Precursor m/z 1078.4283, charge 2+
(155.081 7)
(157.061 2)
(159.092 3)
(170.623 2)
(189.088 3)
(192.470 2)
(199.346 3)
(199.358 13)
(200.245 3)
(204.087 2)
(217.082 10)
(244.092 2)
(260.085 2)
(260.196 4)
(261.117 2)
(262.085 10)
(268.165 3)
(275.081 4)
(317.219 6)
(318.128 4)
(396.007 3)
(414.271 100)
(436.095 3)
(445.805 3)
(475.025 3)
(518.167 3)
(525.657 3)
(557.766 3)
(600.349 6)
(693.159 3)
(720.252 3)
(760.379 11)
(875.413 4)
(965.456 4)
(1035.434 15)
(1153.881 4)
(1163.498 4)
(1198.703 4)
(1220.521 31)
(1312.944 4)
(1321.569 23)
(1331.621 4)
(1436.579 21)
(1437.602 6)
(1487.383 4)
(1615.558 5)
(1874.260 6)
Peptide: SETC(+57.02)NQDTGQC(+57.02)DC(+57.02)WPGIK (confidence 0.99)
Modified residues: carbamidomethylation on C4, carbamidomethylation on C11 and carbamidomethylation on C13
Error: +0.7 ppm
Matched intensity: 76%
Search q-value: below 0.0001
Protein's organism: Schistosoma mansoni
Precursor neutral mass: 2154.842 Da
Order not fixed by the main ion series: S1-E2, C4-Q6, I17-K18
Marked peaks:
* 260.20 = y2
* 317.22 = y3
* 414.27 = y4
* 600.35 = y5
* 760.38 = y6
* 875.41 = y7
* 1035.43 = y8
* 1163.50 = y9
* 1220.52 = y10
* 1321.57 = y11
* 1436.58 = y12
* 217.08 = b2
* 318.13 = b3
* 720.25 = b6
* 189.09 = a2
* 155.08 = internal PG
* 244.09 = internal QD
* 262.09 = internal TC(+57.02)
* 268.17 = internal PGI
* 275.08 = internal C(+57.02)N
* 436.10 = internal C(+57.02)DC(+57.02)
* 518.17 = internal C(+57.02)NQD
* 159.09 = imm(W)

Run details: Sampled organism(s): Schistosoma mansoni. Sample details: material: esophageal fragment; time: adult, 45 days after mouse infection. The digest was prepared with trypsin.